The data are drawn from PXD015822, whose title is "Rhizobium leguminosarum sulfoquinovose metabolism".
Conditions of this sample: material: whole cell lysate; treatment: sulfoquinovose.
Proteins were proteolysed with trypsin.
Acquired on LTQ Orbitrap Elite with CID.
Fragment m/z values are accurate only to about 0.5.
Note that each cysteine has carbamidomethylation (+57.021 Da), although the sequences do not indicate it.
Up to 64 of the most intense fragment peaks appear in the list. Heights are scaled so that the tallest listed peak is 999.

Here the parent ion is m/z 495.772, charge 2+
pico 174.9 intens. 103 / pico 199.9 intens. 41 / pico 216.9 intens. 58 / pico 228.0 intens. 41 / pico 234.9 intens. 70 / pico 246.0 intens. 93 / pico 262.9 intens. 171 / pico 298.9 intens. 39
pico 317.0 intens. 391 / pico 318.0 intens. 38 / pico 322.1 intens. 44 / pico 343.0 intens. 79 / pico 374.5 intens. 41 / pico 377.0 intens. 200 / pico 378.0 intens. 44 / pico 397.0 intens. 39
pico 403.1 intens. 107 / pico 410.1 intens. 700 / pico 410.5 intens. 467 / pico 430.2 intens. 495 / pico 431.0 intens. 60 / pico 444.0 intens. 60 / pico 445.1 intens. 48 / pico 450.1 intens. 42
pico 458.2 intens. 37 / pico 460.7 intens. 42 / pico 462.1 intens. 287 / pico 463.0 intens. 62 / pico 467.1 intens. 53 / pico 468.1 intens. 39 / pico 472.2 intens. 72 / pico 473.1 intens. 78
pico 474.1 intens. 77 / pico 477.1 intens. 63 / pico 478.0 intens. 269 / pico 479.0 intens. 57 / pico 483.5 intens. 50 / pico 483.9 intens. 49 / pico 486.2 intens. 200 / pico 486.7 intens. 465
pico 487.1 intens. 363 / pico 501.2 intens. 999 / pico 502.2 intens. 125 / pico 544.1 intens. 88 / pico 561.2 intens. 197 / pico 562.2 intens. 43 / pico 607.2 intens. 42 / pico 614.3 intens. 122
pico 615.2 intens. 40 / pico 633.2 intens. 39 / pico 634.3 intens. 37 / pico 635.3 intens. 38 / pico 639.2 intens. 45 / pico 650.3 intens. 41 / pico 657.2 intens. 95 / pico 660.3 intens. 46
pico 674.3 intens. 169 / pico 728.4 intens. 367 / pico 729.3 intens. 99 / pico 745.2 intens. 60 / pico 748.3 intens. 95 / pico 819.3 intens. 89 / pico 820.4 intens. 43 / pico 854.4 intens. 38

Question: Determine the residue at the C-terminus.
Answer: Arginine, written R.

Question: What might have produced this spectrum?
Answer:
1. FDNLALAAR (very high)

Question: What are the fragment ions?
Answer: 501.2: y5, 430.2: y4, 486.7: precursor-H2O++, 317.0: y3, 728.4: y7, 462.1: a4, 377.0: b3, 561.2: b5, 262.9: b2, 674.3: b6, 502.2: y5 iso1, 614.3: y6, 174.9: y1, 729.3: y7 iso1, 657.2: b6-NH3, 246.0: y2, 544.1: b5-NH3, 473.1: b4-NH3, 234.9: a2, 431.0: y4 iso1, 745.2: b7, 378.0: b3 iso1, 562.2: b5 iso1, 228.0: y2-H2O, 615.2: y6 iso1

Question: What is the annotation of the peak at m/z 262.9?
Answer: m/z 262.9 represents b2, namely the first 2 residues (FD), charge 1+.

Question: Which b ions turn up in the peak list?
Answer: b2, b3, b5, b6 and b7.

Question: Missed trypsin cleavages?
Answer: Zero missed sites.